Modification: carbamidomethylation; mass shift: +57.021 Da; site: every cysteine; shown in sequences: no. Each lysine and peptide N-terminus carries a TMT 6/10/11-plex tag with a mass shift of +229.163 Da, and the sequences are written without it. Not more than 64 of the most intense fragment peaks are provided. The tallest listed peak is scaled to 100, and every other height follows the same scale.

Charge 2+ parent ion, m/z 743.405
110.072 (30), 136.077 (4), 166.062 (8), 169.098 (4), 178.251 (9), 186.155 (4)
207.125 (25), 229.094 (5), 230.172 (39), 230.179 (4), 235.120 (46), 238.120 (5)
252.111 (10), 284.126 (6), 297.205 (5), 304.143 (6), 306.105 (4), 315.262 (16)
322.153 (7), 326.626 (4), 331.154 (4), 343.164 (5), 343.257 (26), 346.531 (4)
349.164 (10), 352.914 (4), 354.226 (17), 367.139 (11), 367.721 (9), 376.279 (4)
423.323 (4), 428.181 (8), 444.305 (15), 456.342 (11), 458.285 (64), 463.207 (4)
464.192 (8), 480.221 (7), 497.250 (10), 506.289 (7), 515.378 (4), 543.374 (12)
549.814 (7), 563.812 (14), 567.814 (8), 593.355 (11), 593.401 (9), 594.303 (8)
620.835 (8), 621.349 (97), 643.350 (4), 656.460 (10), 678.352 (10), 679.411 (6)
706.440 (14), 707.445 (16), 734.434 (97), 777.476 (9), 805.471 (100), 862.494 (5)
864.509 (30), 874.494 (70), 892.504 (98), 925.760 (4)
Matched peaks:
110.07: imm. H
136.08: imm. Y
207.13: int PH-CO
229.09: int NN
230.17: intact tag
235.12: int PH
252.11: int HN
304.14: int SPH-H2O
315.26: a1
322.15: int SPH
343.16: y3-NH3
343.26: b1
349.16: int PHN
458.29: b2
463.21: int PHNN
480.22: y4-NH3
497.25: y4
563.81: b8 2+
593.36: a3
594.30: y5
620.84: b9 2+
621.35: b3
706.44: a4
734.43: b4
777.48: a5
805.47: b5
864.51: a6
874.49: b6-H2O
892.50: b6
Top candidate: LDYLASPHNNL
Match confidence: near certain
Modifications: only the fixed ones; Elemental formula: C64[13C]4H105N16[15N]O20; Monoisotopic mass: 1484.7826 Da; Backbone bonds with an ion: 9 of 10; Specificity: one end was not made by the enzyme; Residues whose order the peaks leave open: N10-L11

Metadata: Organism: Desulfitobacterium hafniense DCB-2. Recorded for this sample: strain: DCB-2; material: cells; extract: OFF-Gel peptide fraction; fraction: 04. The digest was prepared with trypsin. Fragmentation by HCD; spectra measured on Orbitrap Fusion Lumos.